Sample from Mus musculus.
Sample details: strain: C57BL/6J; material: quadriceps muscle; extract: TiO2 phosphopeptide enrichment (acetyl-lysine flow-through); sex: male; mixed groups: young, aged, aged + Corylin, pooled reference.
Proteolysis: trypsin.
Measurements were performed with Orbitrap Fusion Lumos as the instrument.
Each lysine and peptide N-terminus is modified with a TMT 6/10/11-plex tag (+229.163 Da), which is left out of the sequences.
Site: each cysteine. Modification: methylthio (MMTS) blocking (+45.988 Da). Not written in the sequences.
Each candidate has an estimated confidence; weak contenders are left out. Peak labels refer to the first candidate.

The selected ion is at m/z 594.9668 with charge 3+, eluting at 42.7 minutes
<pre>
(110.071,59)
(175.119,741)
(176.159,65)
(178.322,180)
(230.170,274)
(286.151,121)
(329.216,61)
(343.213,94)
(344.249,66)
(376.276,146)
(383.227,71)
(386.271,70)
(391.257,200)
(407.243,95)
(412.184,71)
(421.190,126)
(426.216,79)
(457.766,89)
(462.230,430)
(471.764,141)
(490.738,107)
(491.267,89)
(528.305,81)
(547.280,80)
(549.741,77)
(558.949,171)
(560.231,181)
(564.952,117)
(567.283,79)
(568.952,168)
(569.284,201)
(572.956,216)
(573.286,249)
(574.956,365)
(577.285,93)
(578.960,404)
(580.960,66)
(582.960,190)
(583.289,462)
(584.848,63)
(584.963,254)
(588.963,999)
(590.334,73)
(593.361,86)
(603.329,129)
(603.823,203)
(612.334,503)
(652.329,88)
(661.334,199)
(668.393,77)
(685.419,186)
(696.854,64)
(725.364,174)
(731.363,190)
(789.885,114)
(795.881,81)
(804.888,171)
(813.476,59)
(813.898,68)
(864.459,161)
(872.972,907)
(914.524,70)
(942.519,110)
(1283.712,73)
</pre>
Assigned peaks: 175.119 = y1 +R, 462.230 = y4 +ASE, 421.190 = y7 2+ +LLD(ca), 549.741 = y9 2+ +QE, 386.271 = b1 +R, 685.419 = b4 +VAE, 343.213 = b4 2+, 813.476 = b5 +Q, 407.243 = b5 2+, 942.519 = b6 +E, 471.764 = b6 2+, 528.305 = b7 2+ +L, 584.848 = b8 2+ +L, 661.334 = b9 2+ +D(ca), 696.854 = b10 2+ +A, 804.888 = b12 2+ +SE, 286.151 = y2-H2O, 412.184 = y7-H2O 2+, 668.393 = b4-NH3, 652.329 = b9-H2O 2+, 731.363 = b11-H2O 2+, 795.881 = b12-H2O 2+, 914.524 = a6, 588.963 = precursor-H2O 3+, 230.170 = whole tag
Best match: RVAEQELLDASER and a calcium ion in place of two protons (+37.947 Da), position not fixed by the fragments, highly likely, 90%
Taxon: Mus musculus; Measured neutral mass: 1781.879 Da